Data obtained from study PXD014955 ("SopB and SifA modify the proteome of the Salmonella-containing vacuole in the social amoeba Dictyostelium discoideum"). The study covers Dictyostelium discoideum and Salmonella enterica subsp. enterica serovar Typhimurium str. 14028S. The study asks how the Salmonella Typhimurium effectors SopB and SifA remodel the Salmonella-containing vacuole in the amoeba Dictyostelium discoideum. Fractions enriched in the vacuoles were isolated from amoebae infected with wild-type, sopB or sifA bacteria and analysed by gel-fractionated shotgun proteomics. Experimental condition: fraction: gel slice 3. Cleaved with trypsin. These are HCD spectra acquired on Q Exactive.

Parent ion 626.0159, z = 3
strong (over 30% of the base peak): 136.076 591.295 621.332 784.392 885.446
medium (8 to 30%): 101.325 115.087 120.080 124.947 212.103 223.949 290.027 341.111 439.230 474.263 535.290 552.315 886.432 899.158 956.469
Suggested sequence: AAPNINILIATYFGEIR (high, 90%)
Theoretical neutral mass: 1875.0254 Da
Precursor error: +0.2 ppm
Matched intensity: 70%
Backbone bonds with an ion: 6 of 16
Precursor neutral mass: 1875.026 Da
Residues whose order the peaks leave open: A1-L8, G14-R17
Peak assignments: 115.087 a2, 120.080 imm. F, 136.076 imm. Y, 212.103 int(PN), 439.230 int(PNIN), 474.263 y4, 535.290 y9++, 621.332 y5, 784.392 y6, 885.446 y7, 956.469 y8